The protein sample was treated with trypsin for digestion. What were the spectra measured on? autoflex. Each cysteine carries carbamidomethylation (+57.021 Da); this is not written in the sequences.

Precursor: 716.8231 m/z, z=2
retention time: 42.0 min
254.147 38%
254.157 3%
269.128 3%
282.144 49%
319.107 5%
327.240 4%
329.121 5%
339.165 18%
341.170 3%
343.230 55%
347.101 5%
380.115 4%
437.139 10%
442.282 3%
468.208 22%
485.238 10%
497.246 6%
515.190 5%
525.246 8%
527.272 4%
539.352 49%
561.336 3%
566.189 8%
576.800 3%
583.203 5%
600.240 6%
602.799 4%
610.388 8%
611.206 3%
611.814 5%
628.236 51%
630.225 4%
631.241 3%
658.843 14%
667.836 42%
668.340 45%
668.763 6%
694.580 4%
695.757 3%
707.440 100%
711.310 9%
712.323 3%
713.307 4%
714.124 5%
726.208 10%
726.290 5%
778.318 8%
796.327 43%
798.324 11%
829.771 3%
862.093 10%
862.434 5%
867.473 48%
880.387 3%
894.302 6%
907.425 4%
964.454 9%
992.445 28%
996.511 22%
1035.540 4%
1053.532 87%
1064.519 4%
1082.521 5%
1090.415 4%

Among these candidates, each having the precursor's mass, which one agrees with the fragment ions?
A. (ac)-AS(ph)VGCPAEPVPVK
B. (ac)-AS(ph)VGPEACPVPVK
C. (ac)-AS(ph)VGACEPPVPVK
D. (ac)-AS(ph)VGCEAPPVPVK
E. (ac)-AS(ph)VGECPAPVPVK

Answer E: (ac)-AS(ph)VGECPAPVPVK. Count the b and y ions that match: 10 for A, 10 for B, 10 for C, 12 for D and 15 for E.

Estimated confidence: almost certain
Explained peaks:
mz,ion
282.14,b3-H3PO4
339.17,b4-H3PO4
343.23,y3
347.10,internal GEC
380.12,b3
437.14,b4
468.21,b5-H3PO4
527.27,y10²⁺
539.35,y5
561.34,internal PAPVPV
566.19,b5
576.80,y11²⁺
610.39,y6
628.24,b6-H3PO4
667.84,prec-H3PO4²⁺
668.34,prec-H3PO4²⁺ 13C
707.44,y7
726.21,b6
796.33,b8-H3PO4
867.47,y8
894.30,b8
992.45,b10-H3PO4
996.51,y9
1035.54,y10-H2O
1053.53,y10
1090.42,b10